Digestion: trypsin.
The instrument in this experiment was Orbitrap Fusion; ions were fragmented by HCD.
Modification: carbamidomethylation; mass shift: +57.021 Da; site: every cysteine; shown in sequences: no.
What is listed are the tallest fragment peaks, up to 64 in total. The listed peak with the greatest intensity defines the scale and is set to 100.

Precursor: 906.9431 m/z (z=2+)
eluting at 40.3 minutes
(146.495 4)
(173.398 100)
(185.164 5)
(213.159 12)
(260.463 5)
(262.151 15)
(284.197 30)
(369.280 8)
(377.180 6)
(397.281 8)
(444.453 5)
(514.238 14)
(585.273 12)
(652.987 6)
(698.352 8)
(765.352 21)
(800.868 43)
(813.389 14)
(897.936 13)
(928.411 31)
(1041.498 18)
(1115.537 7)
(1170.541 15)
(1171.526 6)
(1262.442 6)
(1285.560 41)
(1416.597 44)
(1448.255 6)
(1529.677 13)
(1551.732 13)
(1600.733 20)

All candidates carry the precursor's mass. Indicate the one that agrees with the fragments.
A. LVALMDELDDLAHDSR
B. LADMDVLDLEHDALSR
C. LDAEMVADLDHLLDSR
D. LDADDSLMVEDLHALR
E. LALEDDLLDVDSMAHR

LVALMDELDDLAHDSR, choice A. Ion types: b and y; matched: 20 for A, 4 for B, 3 for C, 0 for D and 0 for E.

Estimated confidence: near certain, 99%
Peak annotations: 1416.597 [y12], 800.868 [y14 2+], 1285.560 [y11], 928.411 [y8], 284.197 [b3], 765.352 [y13 2+], 1600.733 [y14], 1041.498 [y9], 1170.541 [y10], 262.151 [y2], 514.238 [y4], 813.389 [y7], 897.936 [p-H2O 2+], 1551.732 [b14], 1529.677 [y13], 585.273 [y5], 213.159 [b2], 397.281 [b4], 698.352 [y6], 1115.537 [b10], 377.180 [y3], 185.164 [a2]